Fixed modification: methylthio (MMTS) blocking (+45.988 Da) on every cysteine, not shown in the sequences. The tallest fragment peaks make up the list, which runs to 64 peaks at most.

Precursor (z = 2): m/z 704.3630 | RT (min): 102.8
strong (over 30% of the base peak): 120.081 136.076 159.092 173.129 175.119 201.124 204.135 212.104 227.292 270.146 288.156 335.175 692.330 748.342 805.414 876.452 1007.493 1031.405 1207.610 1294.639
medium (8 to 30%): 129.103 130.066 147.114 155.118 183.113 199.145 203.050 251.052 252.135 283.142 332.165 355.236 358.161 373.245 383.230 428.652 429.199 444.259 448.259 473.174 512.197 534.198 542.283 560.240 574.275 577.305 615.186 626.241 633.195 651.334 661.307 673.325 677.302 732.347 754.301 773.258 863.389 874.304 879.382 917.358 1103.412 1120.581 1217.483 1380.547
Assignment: ISSLMAIDELMGK [99%]
Modified residues: none
Elemental formula: C60H106N14O20S2
Monoisotopic mass: 1406.7149 Da
Matched intensity: 47%
Bonds covered: 12 of 12
Precursor neutral mass: 1406.711 Da
Assigned peaks:
129.10,y1-H2O
147.11,y1
173.13,a2
183.11,b2-H2O
201.12,b2
204.14,y2
270.15,b3-H2O
288.16,b3
332.17,int(SLM)
335.18,y3
358.16,int(IDE)
383.23,b4-H2O
429.20,int(AIDE)
448.26,y4
577.31,y5
692.33,y6
805.41,y7
876.45,y8
1007.49,y9
1120.58,y10
1207.61,y11
1294.64,y12

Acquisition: The specimen is from Arabidopsis thaliana. Conditions of this sample: strain: Col-0; material: seedlings, 7-day-old; extract: streptavidin pull-down of biotinylated proteins, on-bead trypsin digest. Protease used: trypsin. Note that the data were acquired on Orbitrap Exploris 480 with HCD fragmentation.